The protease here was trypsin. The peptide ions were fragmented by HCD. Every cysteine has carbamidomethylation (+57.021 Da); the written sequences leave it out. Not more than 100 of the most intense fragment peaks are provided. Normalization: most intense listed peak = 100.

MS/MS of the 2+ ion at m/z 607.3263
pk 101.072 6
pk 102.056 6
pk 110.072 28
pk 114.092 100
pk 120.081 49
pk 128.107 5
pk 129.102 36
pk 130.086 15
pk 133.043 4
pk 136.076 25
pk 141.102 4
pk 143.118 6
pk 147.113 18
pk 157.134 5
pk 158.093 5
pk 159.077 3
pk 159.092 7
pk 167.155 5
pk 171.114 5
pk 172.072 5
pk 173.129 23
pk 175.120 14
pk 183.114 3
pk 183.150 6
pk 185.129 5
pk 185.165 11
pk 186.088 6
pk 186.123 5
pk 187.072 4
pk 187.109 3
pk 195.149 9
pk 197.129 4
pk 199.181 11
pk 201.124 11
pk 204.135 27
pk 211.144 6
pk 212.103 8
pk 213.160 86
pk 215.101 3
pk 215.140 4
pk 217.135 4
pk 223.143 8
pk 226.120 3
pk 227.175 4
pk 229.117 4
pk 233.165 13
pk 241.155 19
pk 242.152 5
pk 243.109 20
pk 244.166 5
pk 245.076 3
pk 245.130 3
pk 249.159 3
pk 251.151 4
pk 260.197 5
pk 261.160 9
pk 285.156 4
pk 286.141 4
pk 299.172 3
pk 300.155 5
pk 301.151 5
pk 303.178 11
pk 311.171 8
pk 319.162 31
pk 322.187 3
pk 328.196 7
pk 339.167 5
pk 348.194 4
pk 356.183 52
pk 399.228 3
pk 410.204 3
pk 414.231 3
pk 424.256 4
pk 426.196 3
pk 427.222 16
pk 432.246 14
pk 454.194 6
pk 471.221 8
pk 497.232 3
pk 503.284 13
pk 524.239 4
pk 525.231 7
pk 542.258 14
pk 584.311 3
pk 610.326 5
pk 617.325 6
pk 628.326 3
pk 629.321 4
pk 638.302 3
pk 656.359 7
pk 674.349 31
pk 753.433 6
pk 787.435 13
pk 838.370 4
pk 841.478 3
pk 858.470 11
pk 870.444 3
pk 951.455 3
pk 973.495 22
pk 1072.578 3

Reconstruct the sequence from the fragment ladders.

Precursor (2+) at m/z 607.3263: neutral mass 1212.638 Da.

y ions, from the C-terminus, starting at water plus a proton (19.018):
y1 147.113: +128.095 = K
y2 204.135: +57.022 = G
y3 319.162: +115.027 = D
y4 432.246: +113.084 = L/I
y5 503.284: +71.038 = A
y6 617.325: +114.041 = N
y7 674.349: +57.024 = G
y8 787.435: +113.086 = L/I
y9 858.470: +71.035 = A
y10 973.495: +115.025 = D
Delta mass, final y ion to intact peptide (MH+): 240.15 = a gap, not read here

For the b series, read from the N-terminus and start from a proton (1.007):
b? 241.155: +240.148 = a gap, not read here
b? 356.183: +115.028 = D
b? 427.222: +71.039 = A

Partial sequence: <gap 240.148>DALGNALDGK. I and L are not distinguished.

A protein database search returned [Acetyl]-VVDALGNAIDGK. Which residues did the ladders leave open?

240.148 = [Acetyl]-VV (calculated 240.147)
The peptide's calculated mass is 1212.635 Da.

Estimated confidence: 99%
What each peak is:
114.092 → a1
129.102 → y1-H2O
130.086 → y1-NH3
143.118 → int LG-CO
147.113 → y1
157.134 → int AL-CO
158.093 → int NA-CO
159.077 → int DA-CO
171.114 → int LG
172.072 → int GN
185.129 → int AL
186.088 → int NA
186.123 → y2-H2O
187.072 → int DA
187.109 → y2-NH3
201.124 → int ID-CO
204.135 → y2
213.160 → a2
215.101 → int VD
223.143 → b2-H2O
229.117 → int ID
241.155 → b2
242.152 → int ALG
243.109 → int GNA
285.156 → int LGN
286.141 → int VDA
299.172 → int NAI
300.155 → int DAL
301.151 → y3-H2O
319.162 → y3
356.183 → b3
399.228 → a4
414.231 → y4-H2O
427.222 → b4
432.246 → y4
503.284 → y5
617.325 → y6
674.349 → y7
787.435 → y8
858.470 → y9
973.495 → y10